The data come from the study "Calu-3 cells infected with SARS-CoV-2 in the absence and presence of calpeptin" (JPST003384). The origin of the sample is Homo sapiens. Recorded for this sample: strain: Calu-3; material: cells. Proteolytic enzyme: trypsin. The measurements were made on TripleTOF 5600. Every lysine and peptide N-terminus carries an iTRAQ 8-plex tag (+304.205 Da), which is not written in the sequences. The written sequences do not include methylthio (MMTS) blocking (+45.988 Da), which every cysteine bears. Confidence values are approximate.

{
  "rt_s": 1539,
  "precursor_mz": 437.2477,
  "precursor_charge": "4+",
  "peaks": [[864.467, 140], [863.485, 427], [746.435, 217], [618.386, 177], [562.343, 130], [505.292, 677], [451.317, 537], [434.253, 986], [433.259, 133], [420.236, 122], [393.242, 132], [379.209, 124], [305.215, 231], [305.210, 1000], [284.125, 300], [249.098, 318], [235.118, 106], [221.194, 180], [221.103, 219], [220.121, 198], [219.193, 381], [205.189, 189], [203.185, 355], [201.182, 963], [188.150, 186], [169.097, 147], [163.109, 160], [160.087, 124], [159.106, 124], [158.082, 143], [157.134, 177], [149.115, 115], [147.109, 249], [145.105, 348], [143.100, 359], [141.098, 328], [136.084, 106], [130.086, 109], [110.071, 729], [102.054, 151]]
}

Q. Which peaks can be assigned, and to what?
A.
451.317 y1
863.485 y5
434.253 b1
505.292 b2
618.386 b3
746.435 b4
562.343 y2-H2O
284.125 internal-PAD
379.209 internal-IQH
102.054 immonium E
110.071 immonium H
305.215 cleaved tag

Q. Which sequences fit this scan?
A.
  EAIQHPADEK (prob. 0.99)

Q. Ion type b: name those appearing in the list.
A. b1, b2, b3 and b4.

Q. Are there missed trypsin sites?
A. None.

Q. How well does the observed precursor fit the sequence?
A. Compared with the calculated m/z (437.2465), the error amounts to +2.7 ppm.